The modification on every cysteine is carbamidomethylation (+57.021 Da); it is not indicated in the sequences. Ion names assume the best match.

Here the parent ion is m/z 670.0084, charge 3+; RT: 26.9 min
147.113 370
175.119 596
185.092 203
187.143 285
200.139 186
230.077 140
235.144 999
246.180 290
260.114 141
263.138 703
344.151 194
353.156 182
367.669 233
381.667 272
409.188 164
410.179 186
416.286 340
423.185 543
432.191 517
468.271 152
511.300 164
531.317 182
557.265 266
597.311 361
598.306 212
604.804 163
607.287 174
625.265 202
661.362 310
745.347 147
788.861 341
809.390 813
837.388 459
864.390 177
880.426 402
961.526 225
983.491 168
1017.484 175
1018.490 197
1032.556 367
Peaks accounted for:
147.11  y1 +K
246.18  y2 +V
416.29  y4 +GI
531.32  y5 +D
961.53  y9
1032.56  y10 +A
625.27  b6
381.67  b7(2+) +H
432.19  b8(2+) +T
423.19  b8-H2O(2+)
Plausible peptides:
- ASHSNQHTIATTVEDGIVK (confidence 0.99)
Precursor error: +0.6 ppm
Bonds covered: 9 of 18
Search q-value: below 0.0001
From protein: eIF3a PCI domain-containing protein (PTTT1_LOCUS14259, A0A8J9S3E1)
Position in protein: 134-152
Species: Phaeodactylum tricornutum
Precursor neutral mass: 2007.003 Da
Stretches of unproven order: A1-Q6, T11-E14, G16-I17

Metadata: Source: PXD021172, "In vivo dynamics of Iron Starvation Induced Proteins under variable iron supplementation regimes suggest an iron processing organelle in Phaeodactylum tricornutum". The sample comes from Phaeodactylum tricornutum. The sample: material: cells. The digest was prepared with trypsin. Tandem mass spectra were obtained on Q Exactive Plus.